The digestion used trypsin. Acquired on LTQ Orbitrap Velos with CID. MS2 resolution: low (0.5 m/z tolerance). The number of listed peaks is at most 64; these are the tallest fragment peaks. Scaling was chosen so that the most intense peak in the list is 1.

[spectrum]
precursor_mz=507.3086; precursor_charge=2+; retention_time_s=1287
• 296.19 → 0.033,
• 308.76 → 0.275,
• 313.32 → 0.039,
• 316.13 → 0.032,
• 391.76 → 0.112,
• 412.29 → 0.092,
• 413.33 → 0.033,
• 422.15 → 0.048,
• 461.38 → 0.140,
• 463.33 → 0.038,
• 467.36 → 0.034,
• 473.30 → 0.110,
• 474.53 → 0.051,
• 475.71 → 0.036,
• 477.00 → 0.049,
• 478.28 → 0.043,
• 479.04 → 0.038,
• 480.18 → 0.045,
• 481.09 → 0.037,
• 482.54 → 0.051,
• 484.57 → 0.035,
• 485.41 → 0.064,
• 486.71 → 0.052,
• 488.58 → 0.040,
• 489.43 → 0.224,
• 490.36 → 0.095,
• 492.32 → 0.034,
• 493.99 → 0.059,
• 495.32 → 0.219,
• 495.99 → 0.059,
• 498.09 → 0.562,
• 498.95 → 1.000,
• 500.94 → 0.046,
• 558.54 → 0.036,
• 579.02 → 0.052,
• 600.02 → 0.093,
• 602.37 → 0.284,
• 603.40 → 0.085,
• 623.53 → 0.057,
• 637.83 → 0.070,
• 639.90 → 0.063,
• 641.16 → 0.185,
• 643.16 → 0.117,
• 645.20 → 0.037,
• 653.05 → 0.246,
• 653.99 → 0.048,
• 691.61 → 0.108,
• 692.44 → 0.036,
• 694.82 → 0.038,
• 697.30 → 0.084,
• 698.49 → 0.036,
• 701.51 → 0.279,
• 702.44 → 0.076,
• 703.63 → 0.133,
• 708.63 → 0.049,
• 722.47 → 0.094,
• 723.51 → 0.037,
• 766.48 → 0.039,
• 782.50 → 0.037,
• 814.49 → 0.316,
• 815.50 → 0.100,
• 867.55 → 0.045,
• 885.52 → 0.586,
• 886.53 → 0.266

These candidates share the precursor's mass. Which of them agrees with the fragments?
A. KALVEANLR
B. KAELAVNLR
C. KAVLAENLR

Choice A, KALVEANLR. A count of matched b and y ions gives 7 for A, 3 for B and 4 for C.

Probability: 0.98
Explained peaks: y8 at 885.52, precursor-H2O++ at 498.09, y7 at 814.49, y5 at 602.37, y6 at 701.51, y8 13C at 886.53, y4 at 473.30, y7 13C at 815.50, b4 at 412.29, y5 13C at 603.40, y6 13C at 702.44, y8-H2O at 867.55, b3 at 313.32, b3-NH3 at 296.19, b4 13C at 413.33